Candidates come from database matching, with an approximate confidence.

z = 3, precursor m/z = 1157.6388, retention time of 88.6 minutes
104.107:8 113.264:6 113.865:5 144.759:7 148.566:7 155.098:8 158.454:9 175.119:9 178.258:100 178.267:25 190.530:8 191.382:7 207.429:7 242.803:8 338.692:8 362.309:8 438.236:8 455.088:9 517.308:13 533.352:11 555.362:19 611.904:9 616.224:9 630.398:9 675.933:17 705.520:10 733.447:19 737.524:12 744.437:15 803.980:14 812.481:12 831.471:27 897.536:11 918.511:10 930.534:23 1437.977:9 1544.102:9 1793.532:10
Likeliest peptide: (tmtpro)-K(tmtpro)GTITIQDTGIGM(ox)TQEELVSNLGTIAR [0.99]
Backbone bonds with an ion: 13 of 26 | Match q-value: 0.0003 | Measured neutral mass: 3469.895 Da
Identified fragments:
175.119 y1
517.308 y5
555.362 b5^2+
611.904 b6^2+
630.398 y6
675.933 b7^2+
733.447 b8^2+
737.524 b1
744.437 y7
812.481 b10^2+
831.471 y8
897.536 b12^2+
930.534 y9

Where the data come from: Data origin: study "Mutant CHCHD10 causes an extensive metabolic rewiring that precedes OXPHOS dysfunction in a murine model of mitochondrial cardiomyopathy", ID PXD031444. Sample source (organism): Mus musculus. The enzyme used for digestion was trypsin. Recorded with HCD fragmentation (instrument: Orbitrap Fusion Lumos).